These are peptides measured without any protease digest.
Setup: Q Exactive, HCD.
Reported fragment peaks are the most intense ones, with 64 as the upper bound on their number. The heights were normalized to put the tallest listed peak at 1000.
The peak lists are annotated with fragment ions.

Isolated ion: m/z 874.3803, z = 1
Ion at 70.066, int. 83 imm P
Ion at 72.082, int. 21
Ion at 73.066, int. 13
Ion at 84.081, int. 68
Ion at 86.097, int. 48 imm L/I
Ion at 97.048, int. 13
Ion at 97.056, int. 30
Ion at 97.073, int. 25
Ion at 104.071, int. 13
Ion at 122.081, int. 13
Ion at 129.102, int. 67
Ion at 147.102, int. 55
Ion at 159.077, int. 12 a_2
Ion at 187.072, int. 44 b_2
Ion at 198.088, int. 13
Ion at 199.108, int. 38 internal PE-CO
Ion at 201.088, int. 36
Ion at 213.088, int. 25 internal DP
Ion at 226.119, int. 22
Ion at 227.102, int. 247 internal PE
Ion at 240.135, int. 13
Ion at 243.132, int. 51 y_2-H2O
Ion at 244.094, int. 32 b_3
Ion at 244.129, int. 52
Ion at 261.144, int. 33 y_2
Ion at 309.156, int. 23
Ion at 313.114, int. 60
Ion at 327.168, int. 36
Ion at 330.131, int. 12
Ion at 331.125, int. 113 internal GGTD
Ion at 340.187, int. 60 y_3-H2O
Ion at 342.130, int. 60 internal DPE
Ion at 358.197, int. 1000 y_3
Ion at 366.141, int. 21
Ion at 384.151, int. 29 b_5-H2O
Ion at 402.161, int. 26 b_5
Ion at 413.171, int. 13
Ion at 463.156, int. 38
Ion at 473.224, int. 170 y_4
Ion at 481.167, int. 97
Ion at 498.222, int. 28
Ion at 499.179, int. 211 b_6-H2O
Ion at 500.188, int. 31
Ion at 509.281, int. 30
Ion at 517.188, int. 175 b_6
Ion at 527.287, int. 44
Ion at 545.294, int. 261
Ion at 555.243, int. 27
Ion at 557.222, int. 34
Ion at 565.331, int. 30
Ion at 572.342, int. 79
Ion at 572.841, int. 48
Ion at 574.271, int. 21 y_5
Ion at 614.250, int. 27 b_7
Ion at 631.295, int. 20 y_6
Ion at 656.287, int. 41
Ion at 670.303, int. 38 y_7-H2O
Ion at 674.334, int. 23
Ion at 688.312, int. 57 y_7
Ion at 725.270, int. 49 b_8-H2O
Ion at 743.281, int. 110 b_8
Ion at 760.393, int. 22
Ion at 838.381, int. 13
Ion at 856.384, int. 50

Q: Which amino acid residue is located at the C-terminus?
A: L/I, leucine or isoleucine.

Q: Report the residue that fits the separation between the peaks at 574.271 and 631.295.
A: That is a gap of 57.024, so it matches glycine (G) (residue mass 57.021).

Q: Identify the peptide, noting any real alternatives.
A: GEGGTDPEL
How sure: almost certain
Likely also present: AEEPAGTSL, charge 1, m/z 874.42; its peaks: 201.09 [b_2], 330.13 [b_3], 498.22 [b_5], 545.29 [y_6], 555.24 [b_6], 656.29 [b_7], 674.33 [y_7]